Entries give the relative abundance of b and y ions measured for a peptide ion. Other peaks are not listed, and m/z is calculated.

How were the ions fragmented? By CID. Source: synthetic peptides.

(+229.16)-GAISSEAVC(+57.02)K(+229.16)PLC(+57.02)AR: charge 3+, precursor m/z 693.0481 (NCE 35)
246.156|6.0 (y2)
287.192|9.0 (b1)
358.229|13.0 (b2)
406.187|5.0 (y3)
471.313|16.0 (b3)
487.294|20.0 (y6++)
519.271|4.0 (y4)
558.345|32.0 (b4)
567.310|27.0 (y7++)
616.324|59.0 (y5)
645.377|28.0 (b5)
652.362|100.0 (y9++)
716.884|13.0 (y10++)
731.410|94.0 (b10++)
760.400|12.0 (y11++)
774.419|44.0 (b6)
779.937|25.0 (b11++)
803.916|43.0 (y12++)
836.479|25.0 (b12++)
845.457|31.0 (b7)
860.458|26.0 (y13++)
895.976|10.0 (y14++)
916.494|42.0 (b13++)
944.525|22.0 (b8)
952.013|61.0 (b14++)
973.581|18.0 (y6)
1104.556|5.0 (b9)
1133.612|14.0 (y7)
1232.681|9.0 (y8)
1303.718|3.0 (y9)
1519.792|1.0 (y11)

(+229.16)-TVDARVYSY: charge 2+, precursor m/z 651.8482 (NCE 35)
269.113|2.0 (y2)
331.218|3.0 (b1)
386.729|5.0 (b5++)
430.286|3.0 (b2)
436.264|2.0 (b6++)
517.795|4.0 (b7++)
545.313|94.0 (b3)
561.311|9.0 (b8++)
616.350|2.0 (b4)
758.383|100.0 (y6)
873.410|2.0 (y7)
972.479|3.0 (y8)

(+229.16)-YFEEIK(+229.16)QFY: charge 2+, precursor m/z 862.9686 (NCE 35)
393.234|19.0 (b1)
540.302|12.0 (b2)
634.868|44.0 (b6++)
669.345|28.0 (b3)
698.897|100.0 (b7++)
772.432|89.0 (b8++)
798.387|37.0 (b4)
814.466|31.0 (y4)
911.471|18.0 (b5)
927.550|21.0 (y5)
1056.593|26.0 (y6)
1185.635|15.0 (y7)
1268.729|5.0 (b6)
1332.704|28.0 (y8)

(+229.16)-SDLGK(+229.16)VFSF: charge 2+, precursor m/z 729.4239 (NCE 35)
253.118|1.0 (y2)
317.202|8.0 (b1)
400.187|1.0 (y3)
432.229|68.0 (b2)
457.271|1.0 (y6++)
480.300|51.0 (b5++)
499.255|20.0 (y4)
529.834|67.0 (b6++)
545.313|13.0 (b3)
571.326|1.0 (y8++)
602.335|12.0 (b4)
603.368|100.0 (b7++)
646.884|86.0 (b8++)
856.513|5.0 (y5)
913.534|22.0 (y6)
959.593|5.0 (b5)
1026.619|60.0 (y7)
1058.661|3.0 (b6)
1141.646|10.0 (y8)

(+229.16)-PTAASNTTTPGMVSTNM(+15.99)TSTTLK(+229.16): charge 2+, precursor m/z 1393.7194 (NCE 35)
428.271|4.0 (b2)
489.360|7.0 (y2)
499.308|10.0 (b3)
570.345|13.0 (b4)
590.407|11.0 (y3)
657.377|13.0 (b5)
691.455|7.0 (y4)
771.420|24.0 (b6)
778.487|12.0 (y5)
779.905|2.0 (y12++)
856.942|2.0 (y14++)
872.468|23.0 (b7)
879.535|11.0 (y6)
907.466|2.0 (y15++)
957.989|1.0 (y16++)
973.515|40.0 (b8)
1008.513|4.0 (y17++)
1026.570|6.0 (y7)
1065.535|4.0 (y18++)
1074.563|100.0 (b9)
1109.051|3.0 (y19++)
1140.613|10.0 (y8)
1144.569|7.0 (y20++)
1171.616|3.0 (b10)
1180.088|2.0 (y21++)
1228.637|13.0 (b11)
1230.612|2.0 (y22++)
1241.661|7.0 (y9)
1328.693|33.0 (y10)
1359.678|18.0 (b12)
1427.761|8.0 (y11)
1458.746|27.0 (b13)
1545.778|8.0 (b14)
1558.802|3.0 (y12)
1615.823|4.0 (y13)
1646.826|4.0 (b15)
1712.876|82.0 (y14)
1760.869|6.0 (b16)
1813.924|17.0 (y15)
1907.904|2.0 (b17)
1914.971|7.0 (y16)

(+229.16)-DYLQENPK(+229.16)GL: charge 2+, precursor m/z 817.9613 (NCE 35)
345.197|40.0 (b1)
443.763|3.0 (y6++)
507.793|3.0 (y7++)
508.260|36.0 (b2)
546.381|7.0 (y3)
621.345|41.0 (b3)
643.434|100.0 (y4)
645.866|2.0 (y9++)
723.903|64.0 (b8++)
749.403|41.0 (b4)
752.414|40.0 (b9++)
757.477|57.0 (y5)
878.446|60.0 (b5)
886.520|33.0 (y6)
992.489|79.0 (b6)
1014.578|34.0 (y7)
1089.541|4.0 (b7)
1127.662|27.0 (y8)
1290.725|35.0 (y9)

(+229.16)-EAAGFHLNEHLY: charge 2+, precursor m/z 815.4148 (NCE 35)
359.213|2.0 (b1)
421.722|3.0 (b6++)
430.250|2.0 (b2)
432.224|4.0 (y3)
478.264|2.0 (b7++)
501.287|2.0 (b3)
535.285|7.0 (b8++)
558.308|3.0 (b4)
561.267|1.0 (y4)
599.806|24.0 (b9++)
668.336|100.0 (b10++)
675.310|5.0 (y5)
705.377|8.0 (b5)
724.878|53.0 (b11++)
788.394|4.0 (y6)
842.436|9.0 (b6)
925.453|3.0 (y7)
955.520|10.0 (b7)
1069.563|7.0 (b8)
1129.542|2.0 (y9)
1198.605|14.0 (b9)
1200.580|2.0 (y10)
1271.617|2.0 (y11)

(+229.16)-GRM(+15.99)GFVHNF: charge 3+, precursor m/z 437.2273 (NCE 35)
166.086|4.3 (y1)
280.129|17.0 (y2)
360.677|46.8 (y6++)
397.713|4.3 (b5++)
417.188|8.5 (y3)
447.247|17.0 (b6++)
515.776|100.0 (b7++)
516.257|46.8 (y4)
572.798|46.8 (b8++)

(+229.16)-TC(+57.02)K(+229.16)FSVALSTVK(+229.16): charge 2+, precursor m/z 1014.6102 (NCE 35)
331.218|8.0 (b1)
376.276|65.5 (y1)
424.276|2.3 (y6++)
473.810|12.6 (y7++)
475.344|28.7 (y2)
517.326|4.6 (y8++)
576.392|21.8 (y3)
591.341|6.9 (b6++)
626.860|20.7 (b7++)
663.424|100.0 (y4)
683.402|17.2 (b8++)
726.918|35.6 (b9++)
776.508|28.7 (y5)
777.442|26.4 (b10++)
826.976|20.7 (b11++)
847.545|46.0 (y6)
848.506|27.6 (b3)
849.505|65.5 (y11++)
946.613|12.6 (y7)
995.575|29.9 (b4)
1033.646|35.6 (y8)
1082.607|24.1 (b5)
1180.714|42.5 (y9)
1181.675|57.5 (b6)
1252.712|32.2 (b7)
1365.797|51.7 (b8)
1452.828|28.7 (b9)
1537.972|9.2 (y10)
1553.876|10.3 (b10)
1652.945|31.0 (b11)
1698.002|10.3 (y11)

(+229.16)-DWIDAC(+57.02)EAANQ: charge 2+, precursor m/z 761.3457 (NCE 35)
261.119|23.6 (y2)
332.156|10.9 (y3)
345.197|9.1 (b1)
403.194|12.7 (y4)
531.276|10.9 (b2)
532.236|12.7 (y5)
644.361|63.7 (b3)
692.267|27.3 (y6)
830.425|67.3 (b5)
878.331|23.6 (y8)
990.455|54.6 (b6)
991.415|21.8 (y9)
1119.498|56.4 (b7)
1177.494|3.6 (y10)
1190.535|67.3 (b8)
1261.572|100.0 (b9)
1375.615|32.7 (b10)

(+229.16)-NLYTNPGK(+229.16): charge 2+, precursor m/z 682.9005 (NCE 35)
344.213|36.0 (b1)
373.224|1.0 (y5++)
376.276|18.0 (y1)
433.297|9.0 (y2)
457.297|43.0 (b2)
530.350|100.0 (y3)
620.361|48.0 (b3)
644.393|34.0 (y4)
721.408|26.0 (b4)
745.441|51.0 (y5)
835.451|67.0 (b5)
908.504|52.0 (y6)
932.504|2.0 (b6)
989.525|6.0 (b7)
1021.588|20.0 (y7)